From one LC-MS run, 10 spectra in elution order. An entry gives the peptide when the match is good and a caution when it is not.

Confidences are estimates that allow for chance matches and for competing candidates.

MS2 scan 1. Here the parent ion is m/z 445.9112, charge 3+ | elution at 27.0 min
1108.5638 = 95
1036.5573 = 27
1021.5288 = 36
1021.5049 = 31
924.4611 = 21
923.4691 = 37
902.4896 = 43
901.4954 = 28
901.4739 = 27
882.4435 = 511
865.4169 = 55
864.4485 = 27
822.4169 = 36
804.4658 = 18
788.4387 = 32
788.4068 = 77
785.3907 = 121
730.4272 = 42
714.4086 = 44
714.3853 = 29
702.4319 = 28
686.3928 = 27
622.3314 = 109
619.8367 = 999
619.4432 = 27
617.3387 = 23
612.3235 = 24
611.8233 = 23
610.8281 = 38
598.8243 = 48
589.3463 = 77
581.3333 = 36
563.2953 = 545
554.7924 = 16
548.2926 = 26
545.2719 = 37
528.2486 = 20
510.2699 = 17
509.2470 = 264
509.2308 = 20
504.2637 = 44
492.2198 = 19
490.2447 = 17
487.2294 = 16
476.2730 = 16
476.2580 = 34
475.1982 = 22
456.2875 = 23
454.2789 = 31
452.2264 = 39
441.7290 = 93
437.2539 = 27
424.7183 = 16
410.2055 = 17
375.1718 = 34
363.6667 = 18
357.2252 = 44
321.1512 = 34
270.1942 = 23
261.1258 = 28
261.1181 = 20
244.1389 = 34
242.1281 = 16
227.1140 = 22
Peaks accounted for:
SR internal 244.1389
PY internal 261.1258
y_2-NH3 321.1512
ISR internal 357.2252
b_4-NH3 437.2539
y_7 2+ 441.7290
y_3 452.2264
b_4 454.2789
y_4-NH3 492.2198
y_4 509.2470
PYLGN internal 545.2719
y_9 2+ 563.2953
y_10-H2O 2+ 610.8281
y_10 2+ 619.8367
y_5 622.3314
b_6 714.3853
y_6 785.3907
y_7-NH3 865.4169
y_7 882.4435
y_8-NH3 1021.5288
y_9-NH3 1108.5638
Likeliest peptide: PISRPYLGNYR
Certainty: very strong, 99%
Calculated monoisotopic mass: 1334.7095 Da
Explained intensity: 72%
Bonds covered: 7 of 10

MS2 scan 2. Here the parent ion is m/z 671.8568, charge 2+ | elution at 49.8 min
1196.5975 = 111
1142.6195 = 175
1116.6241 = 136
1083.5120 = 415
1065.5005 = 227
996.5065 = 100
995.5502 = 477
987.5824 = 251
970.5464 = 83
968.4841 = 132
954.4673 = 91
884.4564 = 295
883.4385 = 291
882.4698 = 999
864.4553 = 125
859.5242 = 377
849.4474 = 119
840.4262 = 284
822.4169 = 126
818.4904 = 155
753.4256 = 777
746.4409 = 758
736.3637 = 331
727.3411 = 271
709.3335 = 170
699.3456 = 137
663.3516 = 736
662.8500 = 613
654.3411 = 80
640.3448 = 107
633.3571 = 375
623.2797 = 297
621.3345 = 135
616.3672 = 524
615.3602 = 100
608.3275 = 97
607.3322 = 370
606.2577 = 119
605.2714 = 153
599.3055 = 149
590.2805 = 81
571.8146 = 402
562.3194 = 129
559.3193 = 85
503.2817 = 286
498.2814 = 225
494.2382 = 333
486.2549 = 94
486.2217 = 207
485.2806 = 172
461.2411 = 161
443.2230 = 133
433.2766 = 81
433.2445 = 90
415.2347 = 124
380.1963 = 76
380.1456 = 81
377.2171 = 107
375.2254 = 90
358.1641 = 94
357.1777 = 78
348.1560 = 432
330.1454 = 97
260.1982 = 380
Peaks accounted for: nothing assigned
Likeliest peptide: unassigned

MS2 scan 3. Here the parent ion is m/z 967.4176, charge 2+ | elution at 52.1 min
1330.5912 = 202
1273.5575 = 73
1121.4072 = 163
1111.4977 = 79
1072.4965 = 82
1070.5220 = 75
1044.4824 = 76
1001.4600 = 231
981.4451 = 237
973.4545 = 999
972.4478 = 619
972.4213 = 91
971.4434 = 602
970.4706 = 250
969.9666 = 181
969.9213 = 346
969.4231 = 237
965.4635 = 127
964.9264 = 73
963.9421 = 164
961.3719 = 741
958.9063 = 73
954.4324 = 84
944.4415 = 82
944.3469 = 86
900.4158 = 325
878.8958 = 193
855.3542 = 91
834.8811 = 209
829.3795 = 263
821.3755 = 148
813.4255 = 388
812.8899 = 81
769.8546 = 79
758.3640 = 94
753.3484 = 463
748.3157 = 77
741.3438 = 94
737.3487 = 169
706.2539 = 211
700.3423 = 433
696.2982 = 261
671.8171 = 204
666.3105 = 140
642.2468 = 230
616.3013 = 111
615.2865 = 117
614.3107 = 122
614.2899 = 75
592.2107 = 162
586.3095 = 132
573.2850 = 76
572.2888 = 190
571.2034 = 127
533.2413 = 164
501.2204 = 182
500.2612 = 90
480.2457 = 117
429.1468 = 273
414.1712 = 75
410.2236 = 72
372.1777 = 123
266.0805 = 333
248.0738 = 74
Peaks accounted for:
y_2-H2O 248.0738
y_2 266.0805
YYS internal 414.1712
y_3 429.1468
PSANY internal 533.2413
b_5 572.2888
y_4 592.2107
b_12 2+ 671.8171
PSANYY internal 696.2982
b_6 700.3423
y_5 706.2539
b_13 2+ 753.3484
b_7 813.4255
b_14 2+ 834.8811
y_8-NH3 944.3469
parent-NH3 2+ 958.9063
y_8 961.3719
b_8 973.4545
b_9 1070.5220
y_9 1121.4072
Likeliest peptide: GTHLYQLC(cam)PSANYYSC(cam)
Certainty: very strong, 99%
Calculated monoisotopic mass: 1932.8135 Da
Explained intensity: 44%
Bonds covered: 9 of 15

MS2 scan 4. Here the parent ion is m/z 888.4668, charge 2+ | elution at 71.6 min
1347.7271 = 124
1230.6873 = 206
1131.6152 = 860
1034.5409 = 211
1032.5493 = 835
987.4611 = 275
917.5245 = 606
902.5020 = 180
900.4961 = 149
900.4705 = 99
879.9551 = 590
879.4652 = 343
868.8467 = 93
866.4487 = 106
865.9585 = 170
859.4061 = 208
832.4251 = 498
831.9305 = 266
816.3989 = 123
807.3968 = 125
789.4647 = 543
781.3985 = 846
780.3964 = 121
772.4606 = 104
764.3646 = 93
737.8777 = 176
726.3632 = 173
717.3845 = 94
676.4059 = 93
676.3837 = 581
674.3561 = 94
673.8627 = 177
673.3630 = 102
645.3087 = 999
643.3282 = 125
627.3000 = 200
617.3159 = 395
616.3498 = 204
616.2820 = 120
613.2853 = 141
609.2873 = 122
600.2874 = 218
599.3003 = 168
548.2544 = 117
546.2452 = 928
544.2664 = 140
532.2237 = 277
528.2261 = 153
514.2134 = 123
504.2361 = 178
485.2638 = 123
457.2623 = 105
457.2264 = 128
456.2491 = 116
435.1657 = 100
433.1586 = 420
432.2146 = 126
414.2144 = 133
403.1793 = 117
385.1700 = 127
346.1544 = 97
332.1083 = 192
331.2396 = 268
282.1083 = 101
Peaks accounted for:
y_3 331.2396
SED internal 332.1083
C(cam)K(cam) internal 346.1544
TSED internal 433.1586
VDQI internal 456.2491
b_5-H2O 528.2261
b_5 546.2452
a_6 617.3159
b_6-H2O 627.3000
b_6 645.3087
y_11 2+ 673.3630
y_5 676.3837
b_7-H2O 726.3632
y_12 2+ 737.8777
y_13 2+ 781.3985
y_6 789.4647
y_14 2+ 831.9305
y_14 2+ isotope 832.4251
b_8 859.4061
parent-H2O 2+ 879.4652
parent-NH3 2+ 879.9551
y_7-NH3 900.4961
y_7 917.5245
b_9 987.4611
y_8 1032.5493
y_9 1131.6152
y_10 1230.6873
Likeliest peptide: LTSEDVVDQIC(cam)K(cam)LAK
Certainty: strong, 85%
Calculated monoisotopic mass: 1774.9135 Da
Explained intensity: 69%
Bonds covered: 11 of 14

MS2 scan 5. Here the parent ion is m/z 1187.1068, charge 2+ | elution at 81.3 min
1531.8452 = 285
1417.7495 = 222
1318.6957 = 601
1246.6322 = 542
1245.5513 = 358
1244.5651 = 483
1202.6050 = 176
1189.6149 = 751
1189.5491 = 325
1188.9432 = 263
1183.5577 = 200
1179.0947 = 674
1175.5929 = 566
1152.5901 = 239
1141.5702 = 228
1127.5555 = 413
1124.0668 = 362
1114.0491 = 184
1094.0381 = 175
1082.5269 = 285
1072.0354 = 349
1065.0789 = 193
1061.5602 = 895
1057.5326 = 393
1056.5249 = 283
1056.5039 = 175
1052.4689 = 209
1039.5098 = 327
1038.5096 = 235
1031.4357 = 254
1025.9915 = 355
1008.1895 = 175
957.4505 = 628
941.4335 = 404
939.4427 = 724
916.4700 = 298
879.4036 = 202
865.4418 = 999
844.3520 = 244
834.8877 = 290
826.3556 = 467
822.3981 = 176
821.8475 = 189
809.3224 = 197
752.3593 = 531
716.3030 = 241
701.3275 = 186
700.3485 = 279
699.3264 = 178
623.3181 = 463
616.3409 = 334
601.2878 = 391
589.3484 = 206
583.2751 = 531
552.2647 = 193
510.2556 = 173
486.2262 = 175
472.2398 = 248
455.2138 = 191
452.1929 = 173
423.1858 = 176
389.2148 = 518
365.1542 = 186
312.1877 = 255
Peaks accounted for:
y_4 389.2148
b_4-NH3 455.2138
b_4 472.2398
b_5-H2O 583.2751
b_5 601.2878
y_6 623.3181
b_6 716.3030
y_7 752.3593
b_7-H2O 826.3556
b_7 844.3520
y_8 865.4418
b_8-H2O 939.4427
b_8 957.4505
b_9-H2O 1038.5096
b_9-NH3 1039.5098
b_9 1056.5249
y_10 1061.5602
y_21-H2O 2+ 1114.0491
b_10 1127.5555
y_11 1175.5929
y_12 1246.6322
Likeliest peptide: QQ(deam)TLEDQIVAANPVLEAYGNAK
Certainty: strong, 85%
Other possibilities: Q(deam)QTLEDQIVAANPVLEAYGNAK (very weak, 10%)
Localization is not certain.
Calculated monoisotopic mass: 2372.1860 Da
Explained intensity: 45%
Bonds covered: 13 of 21

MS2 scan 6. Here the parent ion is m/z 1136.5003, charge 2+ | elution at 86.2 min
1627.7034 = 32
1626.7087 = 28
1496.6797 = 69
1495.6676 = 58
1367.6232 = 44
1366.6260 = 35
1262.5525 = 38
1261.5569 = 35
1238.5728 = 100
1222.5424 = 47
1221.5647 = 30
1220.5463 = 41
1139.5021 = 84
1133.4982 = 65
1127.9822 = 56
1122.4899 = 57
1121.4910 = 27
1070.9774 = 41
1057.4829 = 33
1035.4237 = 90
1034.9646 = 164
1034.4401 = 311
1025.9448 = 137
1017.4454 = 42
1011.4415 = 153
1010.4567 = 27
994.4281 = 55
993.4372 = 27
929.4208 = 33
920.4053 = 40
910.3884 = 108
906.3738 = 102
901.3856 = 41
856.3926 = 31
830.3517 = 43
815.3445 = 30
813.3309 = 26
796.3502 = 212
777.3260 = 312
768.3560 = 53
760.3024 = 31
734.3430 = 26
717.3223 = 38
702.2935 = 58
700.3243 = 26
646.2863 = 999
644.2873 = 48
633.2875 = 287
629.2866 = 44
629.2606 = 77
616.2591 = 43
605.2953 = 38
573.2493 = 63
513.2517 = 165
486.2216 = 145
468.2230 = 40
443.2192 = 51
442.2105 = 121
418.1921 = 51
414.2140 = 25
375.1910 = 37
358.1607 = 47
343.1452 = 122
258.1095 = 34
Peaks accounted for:
EQ internal 258.1095
PMN internal 343.1452
b_3 358.1607
y_4 418.1921
PMNV internal 442.2105
b_4 486.2216
PMNVA internal 513.2517
a_5 605.2953
b_5-NH3 616.2591
y_6-NH3 629.2606
b_5 633.2875
y_6 646.2863
y_7-NH3 760.3024
a_6 768.3560
y_7 777.3260
b_6 796.3502
y_8 906.3738
b_7 910.3884
b_8-H2O 993.4372
b_8 1011.4415
b_9-H2O 1121.4910
parent-NH3 2+ 1127.9822
y_10 1133.4982
b_9 1139.5021
b_10-H2O 1220.5463
b_10 1238.5728
y_11 1261.5569
y_11 isotope 1262.5525
b_11 1366.6260
b_11 isotope 1367.6232
b_12 1495.6676
b_12 isotope 1496.6797
b_13 1626.7087
b_13 isotope 1627.7034
Likeliest peptide: DIEQFYNTQVQEMPMNVAD
Certainty: very strong, 99%
Calculated monoisotopic mass: 2270.9824 Da
Explained intensity: 69%
Bonds covered: 12 of 18

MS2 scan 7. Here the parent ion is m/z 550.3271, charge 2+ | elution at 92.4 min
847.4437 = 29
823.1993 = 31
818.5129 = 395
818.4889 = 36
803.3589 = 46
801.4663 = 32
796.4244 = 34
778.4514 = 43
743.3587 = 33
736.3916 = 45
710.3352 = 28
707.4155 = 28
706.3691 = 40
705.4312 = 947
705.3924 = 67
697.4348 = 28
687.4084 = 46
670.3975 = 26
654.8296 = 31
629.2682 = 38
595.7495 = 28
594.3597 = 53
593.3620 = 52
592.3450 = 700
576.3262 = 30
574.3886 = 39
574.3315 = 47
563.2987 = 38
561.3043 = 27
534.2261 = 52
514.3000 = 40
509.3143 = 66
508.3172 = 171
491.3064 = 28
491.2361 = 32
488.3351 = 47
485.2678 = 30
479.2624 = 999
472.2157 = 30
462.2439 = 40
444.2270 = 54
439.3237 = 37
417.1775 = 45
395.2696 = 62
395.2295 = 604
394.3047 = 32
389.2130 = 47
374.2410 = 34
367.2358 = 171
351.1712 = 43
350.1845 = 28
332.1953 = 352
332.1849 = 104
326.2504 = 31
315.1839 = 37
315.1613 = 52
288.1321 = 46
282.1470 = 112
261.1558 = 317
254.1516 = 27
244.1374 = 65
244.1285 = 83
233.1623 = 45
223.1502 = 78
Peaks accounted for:
y_2-NH3 244.1285
a_3 254.1516
y_2 261.1558
b_3 282.1470
y_3-NH3 315.1613
y_3 332.1953
a_4 367.2358
b_4 395.2295
y_4-NH3 462.2439
y_4 479.2624
b_5 508.3172
y_5 592.3450
y_6 705.4312
y_7 818.5129
Likeliest peptide: (pyro)-EAVLLIFANK
Certainty: moderate, 75%

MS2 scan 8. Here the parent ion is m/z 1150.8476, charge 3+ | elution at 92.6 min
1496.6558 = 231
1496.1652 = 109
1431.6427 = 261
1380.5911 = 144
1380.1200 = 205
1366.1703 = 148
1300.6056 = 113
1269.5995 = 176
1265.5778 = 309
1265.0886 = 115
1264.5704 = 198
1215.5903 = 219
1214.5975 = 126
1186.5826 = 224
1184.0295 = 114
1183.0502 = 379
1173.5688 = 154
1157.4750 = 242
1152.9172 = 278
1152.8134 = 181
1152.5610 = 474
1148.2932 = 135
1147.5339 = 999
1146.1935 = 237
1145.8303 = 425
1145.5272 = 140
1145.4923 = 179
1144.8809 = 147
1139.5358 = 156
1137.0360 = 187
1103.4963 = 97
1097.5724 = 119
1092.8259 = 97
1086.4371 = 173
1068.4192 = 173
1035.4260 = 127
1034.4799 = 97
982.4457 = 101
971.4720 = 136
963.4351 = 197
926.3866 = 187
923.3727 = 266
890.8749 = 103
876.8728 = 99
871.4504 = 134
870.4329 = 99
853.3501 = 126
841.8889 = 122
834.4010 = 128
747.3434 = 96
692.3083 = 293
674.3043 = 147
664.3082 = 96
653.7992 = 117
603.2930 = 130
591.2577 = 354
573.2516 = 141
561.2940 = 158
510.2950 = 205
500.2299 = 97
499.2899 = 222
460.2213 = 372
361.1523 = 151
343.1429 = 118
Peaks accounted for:
b_3-H2O 343.1429
b_3 361.1523
b_4 460.2213
y_4 510.2950
b_5-H2O 573.2516
b_5 591.2577
b_6-H2O 674.3043
b_6 692.3083
y_7 870.4329
b_8 923.3727
b_9-H2O 1068.4192
b_9 1086.4371
y_29 3+ 1092.8259
y_9 1097.5724
y_21 2+ 1147.5339
b_10 1157.4750
y_22 2+ 1183.0502
y_23 2+ 1264.5704
y_25 2+ 1380.1200
b_13-H2O 1380.5911
y_27 2+ 1496.1652
y_27 2+ isotope 1496.6558
Likeliest peptide: SSWVMTC(cam)AYAPSGNFVAC(cam)GGLDNIC(cam)SIYSLK with a sodium ion in place of a proton (+21.982 Da) (unlocalised)
Certainty: weak, 40%

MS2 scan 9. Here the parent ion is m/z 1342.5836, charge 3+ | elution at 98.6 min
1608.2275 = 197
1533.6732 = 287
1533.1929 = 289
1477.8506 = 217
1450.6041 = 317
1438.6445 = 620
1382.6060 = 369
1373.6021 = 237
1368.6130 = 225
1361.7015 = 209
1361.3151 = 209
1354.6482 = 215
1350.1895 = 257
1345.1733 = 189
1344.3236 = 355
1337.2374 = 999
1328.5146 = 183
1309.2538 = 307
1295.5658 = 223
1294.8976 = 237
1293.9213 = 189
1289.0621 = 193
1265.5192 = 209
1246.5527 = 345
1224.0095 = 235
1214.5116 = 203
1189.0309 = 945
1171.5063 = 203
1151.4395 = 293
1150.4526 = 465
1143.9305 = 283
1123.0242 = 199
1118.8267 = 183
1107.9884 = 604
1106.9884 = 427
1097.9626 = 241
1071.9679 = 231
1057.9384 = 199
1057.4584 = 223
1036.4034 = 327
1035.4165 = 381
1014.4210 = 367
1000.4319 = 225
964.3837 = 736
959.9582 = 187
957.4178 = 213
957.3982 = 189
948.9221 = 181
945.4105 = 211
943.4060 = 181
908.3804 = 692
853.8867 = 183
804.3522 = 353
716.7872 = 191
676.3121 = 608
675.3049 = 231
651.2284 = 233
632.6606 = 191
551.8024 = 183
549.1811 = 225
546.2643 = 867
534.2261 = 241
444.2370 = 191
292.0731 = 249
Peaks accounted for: nothing assigned
Likeliest peptide: no peptide assigned

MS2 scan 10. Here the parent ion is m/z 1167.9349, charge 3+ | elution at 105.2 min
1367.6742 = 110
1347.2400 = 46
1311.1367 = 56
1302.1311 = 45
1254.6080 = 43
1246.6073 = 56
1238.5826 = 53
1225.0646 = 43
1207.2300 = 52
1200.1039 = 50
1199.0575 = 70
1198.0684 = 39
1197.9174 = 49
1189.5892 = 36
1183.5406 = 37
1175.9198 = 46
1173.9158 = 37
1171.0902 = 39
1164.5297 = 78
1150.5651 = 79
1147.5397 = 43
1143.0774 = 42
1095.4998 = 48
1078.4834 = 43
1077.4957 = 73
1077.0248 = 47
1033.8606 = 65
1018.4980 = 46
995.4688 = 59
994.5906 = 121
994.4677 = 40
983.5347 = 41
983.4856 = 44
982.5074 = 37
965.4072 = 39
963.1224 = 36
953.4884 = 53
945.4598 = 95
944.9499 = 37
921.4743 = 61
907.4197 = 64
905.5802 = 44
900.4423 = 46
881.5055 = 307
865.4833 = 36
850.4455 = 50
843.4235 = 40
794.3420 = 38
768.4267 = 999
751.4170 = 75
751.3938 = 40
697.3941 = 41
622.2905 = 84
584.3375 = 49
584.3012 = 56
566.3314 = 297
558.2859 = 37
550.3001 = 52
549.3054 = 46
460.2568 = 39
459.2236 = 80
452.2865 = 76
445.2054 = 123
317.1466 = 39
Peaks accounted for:
y_3 317.1466
y_4 445.2054
PILQ internal 452.2865
b_4 459.2236
y_5 558.2859
PILQN internal 566.3314
b_5 622.2905
y_7-NH3 751.3938
y_7 768.4267
b_7 794.3420
y_8 881.5055
b_8 907.4197
b_9 994.4677
y_9 994.5906
b_10-H2O 1077.4957
b_10 1095.4998
b_11-H2O 1164.5297
Likeliest peptide: DVIMYGDLSTSPVEQLSAMIDELLIPILQNPS
Certainty: strong, 90%
Calculated monoisotopic mass: 3500.7670 Da
Explained intensity: 52%
Bonds covered: 12 of 31

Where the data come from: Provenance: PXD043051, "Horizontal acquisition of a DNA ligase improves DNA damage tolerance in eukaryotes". The sample was taken from Adineta vaga. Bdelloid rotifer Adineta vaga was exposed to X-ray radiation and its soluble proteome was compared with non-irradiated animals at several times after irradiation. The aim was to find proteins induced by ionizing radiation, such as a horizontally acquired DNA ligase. Recorded for this sample: material: whole animal soluble protein extract. The sample was digested using trypsin. Which instrument? timsTOF Pro.